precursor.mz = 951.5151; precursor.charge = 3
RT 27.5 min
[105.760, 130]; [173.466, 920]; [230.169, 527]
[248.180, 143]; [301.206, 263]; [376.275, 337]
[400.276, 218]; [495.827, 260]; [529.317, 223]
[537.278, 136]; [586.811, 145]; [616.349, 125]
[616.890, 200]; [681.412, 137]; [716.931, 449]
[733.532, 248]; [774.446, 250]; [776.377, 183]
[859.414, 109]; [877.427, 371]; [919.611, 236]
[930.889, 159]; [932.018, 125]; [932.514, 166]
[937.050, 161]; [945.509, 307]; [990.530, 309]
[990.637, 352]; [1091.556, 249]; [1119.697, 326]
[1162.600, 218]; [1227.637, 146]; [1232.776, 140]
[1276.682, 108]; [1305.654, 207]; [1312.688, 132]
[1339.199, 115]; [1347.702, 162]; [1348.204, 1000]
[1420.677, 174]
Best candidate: (tmt)-AVESC(cam)TLTVDDAELEAWK(tmt)K(tmt)
P(correct): 99%
Monoisotopic mass: 2851.5246 Da
Mass error: -0.4 ppm
Matched intensity: 64%
Source protein: MYND-type domain-containing protein (CTHT_0018760, G0S2W8)
Taxon: Chaetomium thermophilum
Precursor neutral mass: 2851.523 Da
Order not fixed by the main ion series: V9-D10
Peak labels:
mz,ion
230.169,tag ion
301.206,b1
376.275,y1
400.276,b2
495.827,y4^2+
529.317,b3
616.349,b4
616.890,y6^2+
681.412,y7^2+
716.931,y8^2+
733.532,y2
774.446,y9^2+
776.377,b5
859.414,b6-H2O
877.427,b6
919.611,y3
932.018,y12^2+
932.514,y12^2+ isotope
945.509,parent-H2O^3+
990.637,y4
1091.556,b8
1119.697,y5
1162.600,y16^2+
1232.776,y6
1276.682,y18^2+
1305.654,b10
1420.677,b11

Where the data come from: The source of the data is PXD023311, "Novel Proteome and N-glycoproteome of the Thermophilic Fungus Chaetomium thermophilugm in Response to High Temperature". The sample is from Thermochaetoides thermophila. The sample: strain: CGMCC 3.17990; material: mycelium; medium: CCM medium; time: 3 days growth; temperature: 30, 50 and 55 °C mixed in one TMT set; fraction: 13. Digestion: trypsin. Instrument used: Q Exactive Plus. Fragmentation used: HCD.